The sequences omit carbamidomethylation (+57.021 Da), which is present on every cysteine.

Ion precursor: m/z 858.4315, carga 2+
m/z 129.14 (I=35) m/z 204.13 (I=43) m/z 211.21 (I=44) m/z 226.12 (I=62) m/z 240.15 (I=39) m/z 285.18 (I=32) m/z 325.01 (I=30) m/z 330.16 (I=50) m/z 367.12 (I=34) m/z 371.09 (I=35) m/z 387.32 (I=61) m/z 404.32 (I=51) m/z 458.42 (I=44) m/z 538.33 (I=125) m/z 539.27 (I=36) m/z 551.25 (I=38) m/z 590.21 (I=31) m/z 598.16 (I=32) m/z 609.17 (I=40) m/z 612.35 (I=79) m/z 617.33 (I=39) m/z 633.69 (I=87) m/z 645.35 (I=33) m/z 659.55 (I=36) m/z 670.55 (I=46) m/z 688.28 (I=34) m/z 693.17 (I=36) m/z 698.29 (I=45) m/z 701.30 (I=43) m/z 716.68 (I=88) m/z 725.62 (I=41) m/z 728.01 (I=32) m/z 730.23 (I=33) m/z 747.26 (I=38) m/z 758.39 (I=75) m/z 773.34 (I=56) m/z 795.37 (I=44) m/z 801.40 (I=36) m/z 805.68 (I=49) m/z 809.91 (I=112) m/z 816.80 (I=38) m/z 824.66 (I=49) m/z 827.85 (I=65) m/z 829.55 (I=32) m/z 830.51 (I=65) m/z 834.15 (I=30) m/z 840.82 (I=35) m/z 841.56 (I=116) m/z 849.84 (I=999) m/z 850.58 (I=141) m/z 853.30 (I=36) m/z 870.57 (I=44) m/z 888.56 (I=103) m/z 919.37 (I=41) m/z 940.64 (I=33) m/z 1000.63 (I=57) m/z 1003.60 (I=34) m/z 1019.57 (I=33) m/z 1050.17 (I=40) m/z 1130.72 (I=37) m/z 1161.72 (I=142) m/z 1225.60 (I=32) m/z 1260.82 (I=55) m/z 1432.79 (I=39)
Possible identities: {"QGVGNVTGN(deam)DKLQAEGK": "firm"}
Modifications: deamidation on N9
Formula: C70H118N22O28
Theoretical neutral mass: 1714.8486 Da
Mass error: -0.1 ppm
Bond coverage: 9 of 16
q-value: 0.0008
From protein: CsbD family protein (BK022_12065, A0A1S1P5K7)
Residues: 21-37
Order not fixed by the main ion series: Q1-V3, G4-N5, T7-G8, L12-Q13, A14-E15, G16-K17
Fragment ions: 129.14: y1-H2O, 204.13: y2, 285.18: b3, 387.32: y4-NH3, 404.32: y4, 538.33: b6-NH3, 539.27: b6-NH3 M+1, 645.35: y6, 716.68: y14^2+, 773.34: y7, 849.84: parent-H2O^2+, 870.57: y8-H2O, 888.56: y8, 1003.60: y9, 1161.72: y11, 1260.82: y12

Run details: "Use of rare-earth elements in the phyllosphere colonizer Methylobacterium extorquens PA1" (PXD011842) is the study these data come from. The sample comes from Methylorubrum extorquens PA1. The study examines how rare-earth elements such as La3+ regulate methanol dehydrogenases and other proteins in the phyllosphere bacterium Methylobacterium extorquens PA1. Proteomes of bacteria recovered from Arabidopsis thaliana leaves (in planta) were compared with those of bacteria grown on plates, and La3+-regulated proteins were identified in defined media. Recorded for this sample: strain: PA1; material: bacterial cells. The protease here was trypsin. Recorded with HCD fragmentation (instrument: Orbitrap Fusion). Expect fragment mass errors of up to 0.5 m/z.